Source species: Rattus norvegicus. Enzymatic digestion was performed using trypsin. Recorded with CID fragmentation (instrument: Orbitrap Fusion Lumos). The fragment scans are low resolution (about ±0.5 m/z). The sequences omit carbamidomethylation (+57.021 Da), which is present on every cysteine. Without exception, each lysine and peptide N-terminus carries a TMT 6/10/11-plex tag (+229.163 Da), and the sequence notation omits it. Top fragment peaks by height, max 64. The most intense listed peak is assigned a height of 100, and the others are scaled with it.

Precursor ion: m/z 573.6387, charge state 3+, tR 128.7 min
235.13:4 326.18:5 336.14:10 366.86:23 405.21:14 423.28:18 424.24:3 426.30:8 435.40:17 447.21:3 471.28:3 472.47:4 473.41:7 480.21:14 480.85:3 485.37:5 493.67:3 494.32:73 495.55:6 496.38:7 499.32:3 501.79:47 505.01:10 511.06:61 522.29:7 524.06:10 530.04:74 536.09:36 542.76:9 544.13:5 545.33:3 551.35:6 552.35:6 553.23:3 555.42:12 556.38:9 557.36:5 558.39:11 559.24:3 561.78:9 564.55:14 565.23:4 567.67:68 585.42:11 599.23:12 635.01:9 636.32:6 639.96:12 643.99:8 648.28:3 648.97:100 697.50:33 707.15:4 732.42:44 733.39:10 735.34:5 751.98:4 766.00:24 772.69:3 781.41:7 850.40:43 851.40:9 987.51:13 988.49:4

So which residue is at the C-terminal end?
L/I, leucine or isoleucine.

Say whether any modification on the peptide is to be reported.
No reportable modification.

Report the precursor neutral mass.
Multiplying (m/z − 1.00728) by 3 gives a neutral mass of 1717.894 Da.

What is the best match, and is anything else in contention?
EYNVDHPLVPHGL
ID confidence: very strong
Other candidates: none

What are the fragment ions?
{"326.18": "y3", "366.86": "y7²⁺", "405.21": "y4-H2O", "423.28": "y4", "424.24": "y4 isotope", "435.40": "y8²⁺", "494.32": "a2 or b6²⁺", "511.06": "b11³⁺", "530.04": "b12³⁺", "542.76": "b7²⁺ or y10²⁺", "567.67": "parent-H2O³⁺", "599.23": "b8²⁺ or y11²⁺", "636.32": "b3", "639.96": "b9-H2O²⁺", "648.97": "b9²⁺", "697.50": "b10²⁺", "732.42": "y7", "733.39": "y7 isotope", "735.34": "b4", "766.00": "b11²⁺", "850.40": "b5", "851.40": "b5 isotope", "987.51": "b6", "988.49": "b6 isotope"}

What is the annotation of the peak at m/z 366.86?
m/z 366.86 corresponds to y7²⁺, i.e. the last 7 residues (PLVPHGL), charge 2+.

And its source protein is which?
Hydroxyacid-oxoacid transhydrogenase, mitochondrial (Adhfe1, Q4QQW3), residues 347 to 359.

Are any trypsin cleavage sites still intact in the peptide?
No missed cleavages.